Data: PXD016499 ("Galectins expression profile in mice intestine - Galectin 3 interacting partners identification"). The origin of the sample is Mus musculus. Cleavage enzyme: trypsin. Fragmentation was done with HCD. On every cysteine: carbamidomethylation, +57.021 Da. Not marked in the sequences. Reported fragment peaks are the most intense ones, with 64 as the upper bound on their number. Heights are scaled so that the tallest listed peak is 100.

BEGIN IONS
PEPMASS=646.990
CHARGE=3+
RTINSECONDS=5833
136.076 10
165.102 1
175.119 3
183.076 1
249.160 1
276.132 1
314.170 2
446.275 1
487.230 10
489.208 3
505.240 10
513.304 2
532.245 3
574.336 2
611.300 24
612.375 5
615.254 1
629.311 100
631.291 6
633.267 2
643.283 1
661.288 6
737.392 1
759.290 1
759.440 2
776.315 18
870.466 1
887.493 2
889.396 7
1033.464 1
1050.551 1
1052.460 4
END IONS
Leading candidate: (ac)-SALKAVFQYIDENQDR
Est. probability: 99%
Runners-up: -
Theoretical neutral mass: 1937.9483 Da
Explained intensity: 30%
Bond coverage: 10 of 15
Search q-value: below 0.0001
Residues the ladder does not order: S1-L3, K4-A5, N13-D15
Assignments: y6 at 776.32, immonium Y at 136.08, y7 at 889.40, y5 at 661.29, b6 at 612.38, y8 at 1052.46, y1 at 175.12, y4 at 532.25, b8 at 887.49, b5 at 513.30, b7 at 759.44, b3 at 314.17, y6-NH3 at 759.29, b8-NH3 at 870.47, b9 at 1050.55, y5-H2O at 643.28, b2-H2O at 183.08, internal KAVF at 446.28